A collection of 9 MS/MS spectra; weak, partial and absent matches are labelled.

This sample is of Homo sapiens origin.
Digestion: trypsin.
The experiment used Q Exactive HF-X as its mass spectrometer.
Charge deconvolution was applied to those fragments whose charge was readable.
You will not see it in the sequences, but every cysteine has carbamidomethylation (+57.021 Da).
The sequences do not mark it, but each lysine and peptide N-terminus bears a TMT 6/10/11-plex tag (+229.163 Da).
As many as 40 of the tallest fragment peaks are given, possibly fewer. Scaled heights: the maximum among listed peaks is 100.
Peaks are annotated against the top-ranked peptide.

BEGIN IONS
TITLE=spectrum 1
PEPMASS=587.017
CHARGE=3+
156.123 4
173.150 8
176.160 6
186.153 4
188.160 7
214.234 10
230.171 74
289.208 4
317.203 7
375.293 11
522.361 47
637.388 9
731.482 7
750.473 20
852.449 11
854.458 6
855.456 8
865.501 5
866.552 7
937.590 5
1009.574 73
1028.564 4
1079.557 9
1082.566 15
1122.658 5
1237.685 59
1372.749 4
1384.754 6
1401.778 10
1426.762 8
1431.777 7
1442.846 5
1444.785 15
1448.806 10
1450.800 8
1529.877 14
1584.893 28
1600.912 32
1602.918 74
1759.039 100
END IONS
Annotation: -
Putative peptide: unassigned

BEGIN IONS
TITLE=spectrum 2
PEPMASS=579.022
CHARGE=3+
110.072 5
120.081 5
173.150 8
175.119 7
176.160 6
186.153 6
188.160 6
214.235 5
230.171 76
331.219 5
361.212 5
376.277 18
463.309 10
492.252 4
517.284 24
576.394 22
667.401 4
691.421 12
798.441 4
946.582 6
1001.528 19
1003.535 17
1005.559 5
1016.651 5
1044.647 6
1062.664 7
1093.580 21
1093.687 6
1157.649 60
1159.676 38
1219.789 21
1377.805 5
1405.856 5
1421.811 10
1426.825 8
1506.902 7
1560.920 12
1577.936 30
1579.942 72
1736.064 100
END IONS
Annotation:
| m/z | ion |
|---|---|
| 376.277 | y1 +K |
| 463.309 | y2 +S |
| 576.394 | y3 +L |
| 691.421 | y4 +D |
| 331.219 | b1 +T |
| 517.284 | b3 +AD |
| 1044.647 | b6 +KAV |
| 1159.676 | b7 +D |
| 1016.651 | a6 |
| 230.171 | tag ion |
Putative peptide: TADKAVDLSK
Certainty: confident

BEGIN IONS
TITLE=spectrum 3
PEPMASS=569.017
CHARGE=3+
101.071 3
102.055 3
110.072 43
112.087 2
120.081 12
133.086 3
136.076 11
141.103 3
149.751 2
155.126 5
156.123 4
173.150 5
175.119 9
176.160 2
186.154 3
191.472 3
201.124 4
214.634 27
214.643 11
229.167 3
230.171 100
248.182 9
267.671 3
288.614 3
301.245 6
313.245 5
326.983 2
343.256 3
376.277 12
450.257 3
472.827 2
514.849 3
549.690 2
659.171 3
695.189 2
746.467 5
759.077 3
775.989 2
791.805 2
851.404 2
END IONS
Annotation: -
Putative peptide: no reliable match

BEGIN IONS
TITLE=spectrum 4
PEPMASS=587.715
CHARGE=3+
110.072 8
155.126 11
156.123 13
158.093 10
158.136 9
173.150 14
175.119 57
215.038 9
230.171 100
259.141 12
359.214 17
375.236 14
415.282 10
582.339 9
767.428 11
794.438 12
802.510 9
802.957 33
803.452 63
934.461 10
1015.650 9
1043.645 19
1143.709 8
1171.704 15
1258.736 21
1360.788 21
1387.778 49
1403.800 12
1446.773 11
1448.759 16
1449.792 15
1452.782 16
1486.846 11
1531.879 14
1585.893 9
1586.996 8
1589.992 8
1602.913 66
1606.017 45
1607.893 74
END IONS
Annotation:
| m/z | ion |
|---|---|
| 175.119 | y1 +R |
| 1586.996 | b9 |
| 158.093 | y1-17 |
| 230.171 | tag ion |
Putative peptide: SGQKSALVKR
Certainty: unlikely

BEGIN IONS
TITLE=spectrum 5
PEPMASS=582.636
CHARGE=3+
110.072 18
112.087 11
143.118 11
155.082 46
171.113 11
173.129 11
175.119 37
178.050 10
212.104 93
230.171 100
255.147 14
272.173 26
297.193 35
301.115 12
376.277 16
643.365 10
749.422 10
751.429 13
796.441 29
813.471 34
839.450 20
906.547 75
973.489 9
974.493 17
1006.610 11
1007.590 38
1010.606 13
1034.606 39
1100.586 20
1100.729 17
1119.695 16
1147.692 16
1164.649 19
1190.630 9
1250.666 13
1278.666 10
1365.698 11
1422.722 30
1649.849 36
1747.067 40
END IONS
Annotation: -
Putative peptide: none found

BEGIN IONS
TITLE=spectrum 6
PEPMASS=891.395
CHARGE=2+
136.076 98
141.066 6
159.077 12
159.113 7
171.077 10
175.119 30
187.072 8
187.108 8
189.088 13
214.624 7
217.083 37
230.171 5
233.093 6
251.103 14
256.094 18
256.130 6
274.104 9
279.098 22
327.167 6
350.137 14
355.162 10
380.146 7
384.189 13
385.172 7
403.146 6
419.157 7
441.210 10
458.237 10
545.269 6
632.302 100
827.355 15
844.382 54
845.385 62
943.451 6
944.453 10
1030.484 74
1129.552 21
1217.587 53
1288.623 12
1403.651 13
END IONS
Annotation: -
Putative peptide: unassigned

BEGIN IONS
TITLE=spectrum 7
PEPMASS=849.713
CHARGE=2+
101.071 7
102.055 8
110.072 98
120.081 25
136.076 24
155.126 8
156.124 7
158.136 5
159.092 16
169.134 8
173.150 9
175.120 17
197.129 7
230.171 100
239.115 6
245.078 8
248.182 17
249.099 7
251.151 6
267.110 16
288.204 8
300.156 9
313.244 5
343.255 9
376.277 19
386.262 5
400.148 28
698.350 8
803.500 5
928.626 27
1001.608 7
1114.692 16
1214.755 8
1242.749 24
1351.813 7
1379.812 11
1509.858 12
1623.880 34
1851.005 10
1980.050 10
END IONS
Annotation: -
Putative peptide: unknown

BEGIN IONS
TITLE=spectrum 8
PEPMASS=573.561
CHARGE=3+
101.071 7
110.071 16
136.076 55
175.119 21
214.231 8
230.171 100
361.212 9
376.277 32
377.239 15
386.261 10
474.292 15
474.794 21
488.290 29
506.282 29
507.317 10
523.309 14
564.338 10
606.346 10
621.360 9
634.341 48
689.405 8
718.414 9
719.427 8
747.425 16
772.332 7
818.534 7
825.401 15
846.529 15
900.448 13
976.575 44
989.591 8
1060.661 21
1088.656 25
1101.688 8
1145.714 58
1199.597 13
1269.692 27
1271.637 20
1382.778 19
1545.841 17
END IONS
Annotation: -
Putative peptide: unassigned

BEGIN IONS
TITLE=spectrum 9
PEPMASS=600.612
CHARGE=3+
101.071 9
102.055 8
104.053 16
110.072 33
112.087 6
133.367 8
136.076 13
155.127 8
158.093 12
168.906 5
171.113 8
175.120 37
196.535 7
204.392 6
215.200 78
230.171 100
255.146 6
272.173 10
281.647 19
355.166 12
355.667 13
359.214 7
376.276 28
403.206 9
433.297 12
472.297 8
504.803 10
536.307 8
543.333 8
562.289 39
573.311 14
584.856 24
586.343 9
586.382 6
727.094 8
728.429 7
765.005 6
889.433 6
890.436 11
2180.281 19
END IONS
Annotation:
| m/z | ion |
|---|---|
| 175.120 | y1 +R |
| 403.206 | y3 +NN |
| 573.311 | y5 +GI |
| 889.433 | y9 |
| 562.289 | b3 +M(ox)GQ |
| 158.093 | y1-17 |
| 101.071 | imm Q |
| 104.053 | imm M |
| 112.087 | imm R-17 |
| 230.171 | tag ion |
Putative peptide: M(ox)GQM(ox)AMGGAMGINNR
Certainty: likely
Alternatives: M(ox)GQMAM(ox)GGAMGINNR (unlikely)